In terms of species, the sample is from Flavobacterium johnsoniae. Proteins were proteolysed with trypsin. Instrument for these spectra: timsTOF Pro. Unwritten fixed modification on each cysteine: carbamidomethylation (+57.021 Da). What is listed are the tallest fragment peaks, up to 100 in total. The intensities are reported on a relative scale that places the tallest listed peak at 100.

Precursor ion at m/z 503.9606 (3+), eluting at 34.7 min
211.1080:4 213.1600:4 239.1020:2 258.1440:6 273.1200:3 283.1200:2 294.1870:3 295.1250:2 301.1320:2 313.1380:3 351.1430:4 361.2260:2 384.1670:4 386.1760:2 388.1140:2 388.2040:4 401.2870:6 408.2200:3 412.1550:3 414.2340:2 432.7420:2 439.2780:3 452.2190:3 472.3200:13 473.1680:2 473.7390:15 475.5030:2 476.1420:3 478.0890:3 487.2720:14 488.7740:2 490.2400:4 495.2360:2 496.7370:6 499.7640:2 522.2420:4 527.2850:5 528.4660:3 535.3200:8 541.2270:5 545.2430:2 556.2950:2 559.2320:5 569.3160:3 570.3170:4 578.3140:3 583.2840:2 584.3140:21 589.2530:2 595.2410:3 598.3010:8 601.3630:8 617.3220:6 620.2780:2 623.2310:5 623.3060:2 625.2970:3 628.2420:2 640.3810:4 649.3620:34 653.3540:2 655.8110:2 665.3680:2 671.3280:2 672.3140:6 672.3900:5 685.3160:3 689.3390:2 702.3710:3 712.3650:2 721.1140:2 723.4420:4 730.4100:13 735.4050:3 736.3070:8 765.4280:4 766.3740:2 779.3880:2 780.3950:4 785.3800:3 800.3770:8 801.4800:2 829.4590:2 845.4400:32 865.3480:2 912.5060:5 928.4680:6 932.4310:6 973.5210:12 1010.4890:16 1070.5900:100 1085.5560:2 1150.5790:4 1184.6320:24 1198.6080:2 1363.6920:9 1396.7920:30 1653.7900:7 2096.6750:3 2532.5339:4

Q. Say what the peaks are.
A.
401.29	y3+
472.32	y4+
601.36	y5+
730.41	y6+
845.44	y7+
973.52	y8+
487.27	y8++
1070.59	y9+
1184.63	y10+
649.36	y11++
1396.79	y12+
213.16	b2+
527.29	y9-NH3++
584.31	y10-NH3++

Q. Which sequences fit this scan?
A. {"LVINPKDEEALIR": 0.99}

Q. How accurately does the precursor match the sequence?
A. Calculated m/z: 503.9594; error: +2.5 ppm.

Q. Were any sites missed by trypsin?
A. Yes, 1; the enzyme did not cut after K6.

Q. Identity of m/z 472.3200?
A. The ion observed at m/z 472.3200 is y4+. It represents the last 4 residues (ALIR), charge 1+.